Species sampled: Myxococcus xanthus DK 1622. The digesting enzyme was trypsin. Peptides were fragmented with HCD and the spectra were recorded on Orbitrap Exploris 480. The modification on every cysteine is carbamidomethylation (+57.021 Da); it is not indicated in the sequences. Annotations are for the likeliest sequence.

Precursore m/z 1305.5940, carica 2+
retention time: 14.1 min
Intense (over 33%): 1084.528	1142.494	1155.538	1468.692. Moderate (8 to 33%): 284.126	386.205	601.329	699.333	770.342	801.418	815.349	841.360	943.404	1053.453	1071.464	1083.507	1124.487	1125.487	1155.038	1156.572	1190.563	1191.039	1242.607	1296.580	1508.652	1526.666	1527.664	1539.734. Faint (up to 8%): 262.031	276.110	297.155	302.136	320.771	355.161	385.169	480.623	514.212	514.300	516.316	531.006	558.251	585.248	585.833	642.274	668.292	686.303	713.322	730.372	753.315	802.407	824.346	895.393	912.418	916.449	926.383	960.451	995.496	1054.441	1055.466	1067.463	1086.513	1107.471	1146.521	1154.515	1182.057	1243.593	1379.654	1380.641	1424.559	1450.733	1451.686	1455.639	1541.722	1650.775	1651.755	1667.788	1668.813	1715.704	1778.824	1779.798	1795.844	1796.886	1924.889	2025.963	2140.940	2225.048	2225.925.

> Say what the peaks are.
y15	1468.692
y11	1084.528
y23++ M+1	1155.538
b11	1142.494
y4	386.205
y16	1539.734
y23++	1155.038
b10	1071.464
b11-NH3	1125.487
b15 M+1	1527.664
b11-H2O	1124.487
b15	1526.666
y8	801.418
y6	601.329
y13	1242.607
b15-H2O	1508.652
b9	943.404
b3-H2O	284.126
precursor-H2O++	1296.580
b8	815.349
y24++	1190.563
b10-H2O	1053.453
internal PADTEQ	642.274
y18	1795.844
y19	1924.889
y5	514.300
y15-NH3	1451.686
y17-NH3	1650.775
y18-NH3	1778.824
y17	1667.788
y7	730.372
y23-NH3++	1146.521
b7-H2O	668.292
b7	686.303
y20	2025.963
internal APAD	355.161
b10-NH3	1054.441
b14	1455.639
y9	916.449
b6	585.248
y24-NH3++	1182.057
y21	2140.940
b9-NH3	926.383
b3	302.136
internal QAP	297.155

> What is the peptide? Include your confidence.
TEAPADTEQQAPESAPADAESKPAQA 99%

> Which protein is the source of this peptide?
Membrane protein (MXAN_5028, Q1D2E0), residues 317 to 342.

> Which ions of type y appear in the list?
y4, y5, y6, y7, y8, y9, y11, y13, y15, y16, y17, y18, y19, y20, y21, y23 and y24.

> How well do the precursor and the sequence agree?
Calc. m/z 1305.5937, error +0.2 ppm.

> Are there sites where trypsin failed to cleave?
The peptide contains none.